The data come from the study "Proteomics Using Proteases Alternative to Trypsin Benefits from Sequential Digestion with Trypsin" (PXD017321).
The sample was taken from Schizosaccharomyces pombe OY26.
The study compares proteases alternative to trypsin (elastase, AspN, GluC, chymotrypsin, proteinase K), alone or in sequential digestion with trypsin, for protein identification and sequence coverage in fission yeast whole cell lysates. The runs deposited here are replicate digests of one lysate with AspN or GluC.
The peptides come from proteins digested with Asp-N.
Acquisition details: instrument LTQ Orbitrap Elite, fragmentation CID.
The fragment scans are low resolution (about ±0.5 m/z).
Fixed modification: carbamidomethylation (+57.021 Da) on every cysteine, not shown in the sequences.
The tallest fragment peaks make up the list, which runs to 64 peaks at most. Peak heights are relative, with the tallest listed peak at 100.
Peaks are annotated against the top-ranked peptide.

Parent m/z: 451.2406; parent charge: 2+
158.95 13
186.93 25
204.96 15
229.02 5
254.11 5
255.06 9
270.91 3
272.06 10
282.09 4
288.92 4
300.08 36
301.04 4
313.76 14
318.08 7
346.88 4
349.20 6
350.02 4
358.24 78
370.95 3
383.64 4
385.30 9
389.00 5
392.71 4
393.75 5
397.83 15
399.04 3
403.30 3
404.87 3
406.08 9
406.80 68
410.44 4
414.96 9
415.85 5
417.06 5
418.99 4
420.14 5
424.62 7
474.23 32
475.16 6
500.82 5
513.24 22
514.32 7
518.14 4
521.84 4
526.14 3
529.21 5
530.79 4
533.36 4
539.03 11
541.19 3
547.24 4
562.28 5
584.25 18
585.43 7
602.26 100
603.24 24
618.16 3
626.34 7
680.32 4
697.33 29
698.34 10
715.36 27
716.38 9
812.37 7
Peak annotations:
204.96 → y2+ +DA
318.08 → y3+ +L
474.23 → y4+ +R
602.26 → y5+ +Q
715.36 → y6+ +I
358.24 → y6++
186.93 → b2+ +DA
300.08 → b3+ +I
584.25 → b5+ +QR
697.33 → b6+ +L
812.37 → b7+ +D
406.80 → b7++
282.09 → b3-H2O+
680.32 → b6-NH3+
158.95 → a2+
272.06 → a3+
475.16 → y4+ isotope
585.43 → b5+ isotope
603.24 → y5+ isotope
716.38 → y6+ isotope
Proposed sequence: DAIQRLDA
Conf.: 99%
Molecular formula: C37H64N12O14
Precursor mass error: +0.2 ppm
Matched intensity: 67%
Bonds covered: 6 of 7
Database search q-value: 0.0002
Protein match: Probable 5-methyltetrahydropteroyltriglutamate--homocysteine methyltransferase (met26, Q9UT19)
Location: 663-670
Organism: Schizosaccharomyces pombe
Order taken from the database: D1-A2